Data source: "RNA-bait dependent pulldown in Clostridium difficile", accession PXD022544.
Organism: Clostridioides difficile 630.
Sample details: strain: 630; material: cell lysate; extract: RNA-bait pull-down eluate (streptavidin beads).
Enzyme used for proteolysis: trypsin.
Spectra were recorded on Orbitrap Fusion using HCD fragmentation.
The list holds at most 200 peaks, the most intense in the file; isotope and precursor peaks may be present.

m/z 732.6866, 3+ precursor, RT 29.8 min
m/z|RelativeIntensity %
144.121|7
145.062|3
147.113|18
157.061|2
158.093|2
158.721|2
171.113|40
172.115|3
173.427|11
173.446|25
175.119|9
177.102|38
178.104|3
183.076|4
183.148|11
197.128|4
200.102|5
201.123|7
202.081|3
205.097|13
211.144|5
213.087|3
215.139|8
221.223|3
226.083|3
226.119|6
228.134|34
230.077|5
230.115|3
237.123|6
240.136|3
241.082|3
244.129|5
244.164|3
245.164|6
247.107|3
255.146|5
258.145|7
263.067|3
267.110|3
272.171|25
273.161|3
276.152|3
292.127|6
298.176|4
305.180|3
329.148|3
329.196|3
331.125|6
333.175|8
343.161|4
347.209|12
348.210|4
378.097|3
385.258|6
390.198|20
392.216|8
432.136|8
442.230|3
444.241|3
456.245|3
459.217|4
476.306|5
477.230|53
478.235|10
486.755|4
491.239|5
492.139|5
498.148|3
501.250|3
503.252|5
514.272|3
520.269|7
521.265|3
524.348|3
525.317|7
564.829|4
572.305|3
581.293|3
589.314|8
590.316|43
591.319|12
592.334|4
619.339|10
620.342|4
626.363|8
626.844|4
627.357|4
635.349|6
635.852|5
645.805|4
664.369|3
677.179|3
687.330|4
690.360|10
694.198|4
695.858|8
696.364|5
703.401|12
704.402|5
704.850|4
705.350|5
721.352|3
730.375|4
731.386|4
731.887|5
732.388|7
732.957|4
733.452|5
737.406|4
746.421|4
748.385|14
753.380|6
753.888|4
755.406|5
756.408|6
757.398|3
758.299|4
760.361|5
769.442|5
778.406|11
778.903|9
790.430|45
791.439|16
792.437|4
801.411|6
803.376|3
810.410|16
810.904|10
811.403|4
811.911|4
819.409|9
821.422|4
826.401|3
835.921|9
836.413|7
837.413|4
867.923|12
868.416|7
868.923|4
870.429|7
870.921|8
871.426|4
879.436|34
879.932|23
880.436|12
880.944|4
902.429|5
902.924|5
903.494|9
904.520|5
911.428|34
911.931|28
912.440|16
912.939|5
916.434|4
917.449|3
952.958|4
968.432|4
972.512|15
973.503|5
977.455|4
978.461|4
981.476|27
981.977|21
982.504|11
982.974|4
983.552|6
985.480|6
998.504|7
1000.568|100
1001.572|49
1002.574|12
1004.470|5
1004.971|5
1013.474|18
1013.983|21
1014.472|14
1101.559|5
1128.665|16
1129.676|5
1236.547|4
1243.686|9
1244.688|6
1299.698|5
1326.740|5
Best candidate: GLGFSDNDM(+15.99)DKPISILSGGEK (99%)
Molecular formula: C93H150N24O35S | Intensity explained: 62% | Bond coverage: 18 of 20 | From protein: ABC-type transport system, ATP-binding protein (CD630_01700, Q18CQ9) | Position in protein: 152-172 | Organism: Clostridioides difficile | Residues whose order the peaks leave open: G1-L2, P12-I13
Fragment matches:
1000.568 → y10
477.230 → y5
1001.572 → y10 M+1
790.430 → y8
590.316 → y6
171.113 → b2
177.102 → int GF-CO
879.436 → y17-CH4SO 2+
911.428 → y17 2+
228.134 → b3
911.931 → y17 2+ M+1
981.476 → y19-CH4SO 2+
879.932 → y17-CH4SO 2+ M+1
981.977 → y19-CH4SO 2+ M+1
1013.983 → y19 2+ M+1
390.198 → y4
147.113 → y1
1013.474 → y19 2+
810.410 → y15 2+
912.440 → y17 2+ M+2
1128.665 → y11
791.439 → y8 M+1
205.097 → int GF
703.401 → y7
867.923 → y16 2+
880.436 → y17-CH4SO 2+ M+2
1002.574 → y10 M+2
591.319 → y6 M+1
778.406 → y15-CH4SO 2+
183.148 → int PI-CO
478.235 → y5 M+1
1243.686 → y12
778.903 → y15-CH4SO 2+ M+1
835.921 → y16-CH4SO 2+
333.175 → y3
432.136 → int SDND
695.858 → y13 2+
258.145 → y2-H2O
201.123 → int IS
983.552 → y10-NH3
331.125 → int SGGE
1244.688 → y12 M+1
292.127 → int GFS
753.380 → y14 2+
244.129 → int DK
912.939 → y17 2+ M+3
230.077 → int DN
1004.470 → y19-H2O 2+
492.139 → int DNDM(+15.99)
902.429 → y17-H2O 2+
696.364 → y13 2+ M+1
902.924 → y17-H2O 2+ M+1
704.402 → y7 M+1
1004.971 → y19-H2O 2+ M+1
1129.676 → y11 M+1
211.144 → int PI
459.217 → y5-H2O
298.176 → int PIS
753.888 → y14 2+ M+1
792.437 → y8 M+2
880.944 → y17-CH4SO 2+ M+3
564.829 → y11 2+
230.115 → y5-H2O 2+
572.305 → y6-H2O
263.067 → int DM(+15.99)
378.097 → int DM(+15.99)D
524.348 → int PISIL
172.115 → b2 M+1
145.062 → int SG
178.104 → int GF-CO M+1
276.152 → y2
202.081 → int SGG